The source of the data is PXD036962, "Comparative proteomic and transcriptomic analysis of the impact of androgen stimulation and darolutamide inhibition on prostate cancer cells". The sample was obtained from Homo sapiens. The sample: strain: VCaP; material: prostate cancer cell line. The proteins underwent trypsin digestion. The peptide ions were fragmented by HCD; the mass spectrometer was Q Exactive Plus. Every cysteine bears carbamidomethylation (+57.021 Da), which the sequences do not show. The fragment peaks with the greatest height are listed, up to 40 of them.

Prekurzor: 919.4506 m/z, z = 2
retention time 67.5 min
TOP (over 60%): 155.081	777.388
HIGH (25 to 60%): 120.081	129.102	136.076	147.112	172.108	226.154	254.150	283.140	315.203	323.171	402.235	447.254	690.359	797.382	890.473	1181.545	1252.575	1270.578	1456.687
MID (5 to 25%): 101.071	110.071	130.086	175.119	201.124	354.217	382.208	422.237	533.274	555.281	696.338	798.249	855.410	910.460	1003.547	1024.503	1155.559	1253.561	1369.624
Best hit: GAPGVSVDMNITYMSPAK, probability 99%
Molecular formula: C79H128N20O26S2 | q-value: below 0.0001
Matched peaks: a(2) at 101.071, y(1)-H2O at 129.102, y(1)-NH3 at 130.086, immonium Y at 136.076, y(1) at 147.112, internal PG at 155.081, y(2)-NH3 at 201.124, internal PGV at 254.150, b(4) at 283.140, y(3) at 315.203, b(5) at 382.208, y(4) at 402.235, y(5) at 533.274, y(6) at 696.338, y(7) at 797.382, y(16)^2 at 855.410, y(8) at 910.460, y(9) at 1024.503, y(10) at 1155.559, y(11)-H2O at 1252.575, y(11)-NH3 at 1253.561, y(11) at 1270.578, y(12) at 1369.624, y(13) at 1456.687